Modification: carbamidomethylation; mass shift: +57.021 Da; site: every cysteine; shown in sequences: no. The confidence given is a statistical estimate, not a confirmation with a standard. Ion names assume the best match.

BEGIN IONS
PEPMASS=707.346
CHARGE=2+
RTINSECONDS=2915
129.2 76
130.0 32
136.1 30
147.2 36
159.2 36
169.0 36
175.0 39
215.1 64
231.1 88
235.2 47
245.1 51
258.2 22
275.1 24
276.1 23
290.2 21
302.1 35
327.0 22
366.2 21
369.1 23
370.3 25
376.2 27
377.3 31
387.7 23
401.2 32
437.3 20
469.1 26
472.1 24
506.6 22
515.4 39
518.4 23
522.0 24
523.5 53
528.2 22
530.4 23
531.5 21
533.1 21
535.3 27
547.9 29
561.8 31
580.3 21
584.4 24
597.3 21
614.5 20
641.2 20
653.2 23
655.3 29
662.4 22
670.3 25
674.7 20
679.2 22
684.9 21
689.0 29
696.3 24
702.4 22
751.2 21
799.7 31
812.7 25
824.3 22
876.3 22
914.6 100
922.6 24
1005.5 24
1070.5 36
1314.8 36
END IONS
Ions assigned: {"129.2": "y1-H2O", "147.2": "y1", "215.1": "b2", "258.2": "y2-NH3", "275.1": "y2", "376.2": "y3", "401.2": "b4", "523.5": "y4", "597.3": "b6-H2O", "670.3": "y5", "799.7": "y6", "914.6": "y7", "1070.5": "y9", "1314.8": "y11"}
Leading candidate: VDEGVDEFFTKK
Match probability: 99%
Mods: none | Elemental formula: C64H96N14O22 | Theoretical neutral mass: 1412.6824 Da | Explained intensity: 30% | Cleavages seen: 11 of 11 | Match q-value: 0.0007 | Source protein: F-actin-uncapping protein LRRC16A (CARMIL1, Q5VZK9) | Location: 1022-1033 | Protein's organism: Homo sapiens | Neutral mass: 1412.677 Da | Order not shown by the fragments: none

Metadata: Sample source (organism): Homo sapiens. Conditions of this sample: run type: fraction series; strain: HCCLM3; material: cultured cells; health: hepatocellular carcinoma; medium: DMEM with 10% fetal bovine serum; extract: whole-cell lysate tryptic peptides, high-pH reversed-phase fractionated; fraction: 2. The protein sample was treated with trypsin for digestion. The instrument was Q Exactive HF, and the fragmentation method was HCD. The fragment scans are low resolution (about ±0.5 m/z).